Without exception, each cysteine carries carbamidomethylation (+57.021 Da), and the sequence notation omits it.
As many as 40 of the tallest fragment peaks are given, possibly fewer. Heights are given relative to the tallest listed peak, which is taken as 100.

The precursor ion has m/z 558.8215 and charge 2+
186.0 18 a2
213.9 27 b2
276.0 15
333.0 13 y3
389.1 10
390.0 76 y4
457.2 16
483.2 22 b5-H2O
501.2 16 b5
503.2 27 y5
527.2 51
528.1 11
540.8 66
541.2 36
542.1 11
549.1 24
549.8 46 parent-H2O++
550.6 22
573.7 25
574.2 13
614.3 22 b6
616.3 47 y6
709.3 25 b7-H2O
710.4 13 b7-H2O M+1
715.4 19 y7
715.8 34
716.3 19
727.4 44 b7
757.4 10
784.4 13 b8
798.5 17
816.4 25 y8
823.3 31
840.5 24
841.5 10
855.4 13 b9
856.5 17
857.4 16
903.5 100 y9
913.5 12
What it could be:
#1 NVSTVILGASR, 99%
Bond coverage: 8 of 10 | Stretches of unproven order: N1-V2, S10-R11

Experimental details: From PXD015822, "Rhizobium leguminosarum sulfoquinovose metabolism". Sample from Rhizobium cf. leguminosarum. The sample: material: whole cell lysate; treatment: sulfoquinovose. Proteolysis: trypsin. Acquisition details: instrument LTQ Orbitrap Elite, fragmentation CID. Low-resolution MS/MS; allow 0.5 m/z on fragment masses.